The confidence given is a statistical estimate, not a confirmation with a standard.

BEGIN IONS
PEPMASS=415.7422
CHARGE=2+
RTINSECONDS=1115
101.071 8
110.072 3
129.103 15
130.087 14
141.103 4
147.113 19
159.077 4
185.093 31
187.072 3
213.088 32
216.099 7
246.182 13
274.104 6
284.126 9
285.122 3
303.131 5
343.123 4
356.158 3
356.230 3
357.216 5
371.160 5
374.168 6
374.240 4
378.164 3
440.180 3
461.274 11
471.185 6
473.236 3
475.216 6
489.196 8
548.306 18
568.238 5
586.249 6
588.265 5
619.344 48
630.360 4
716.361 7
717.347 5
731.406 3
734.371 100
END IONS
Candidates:
1. VTNIIDR [0.55]
2. VTNILDR [0.35]
Precursor neutral mass: 829.470 Da
Ion assignments, assuming the first: 630.36 y5 | 731.41 y6

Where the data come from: The biological source of the sample is Saccharomyces cerevisiae. The sample: material: mitochondria; genotype: fmp40 deletion; method: Orbitrap Exploris 480, DDA positive mode. The digesting enzyme was trypsin. Ion dissociation was performed by HCD.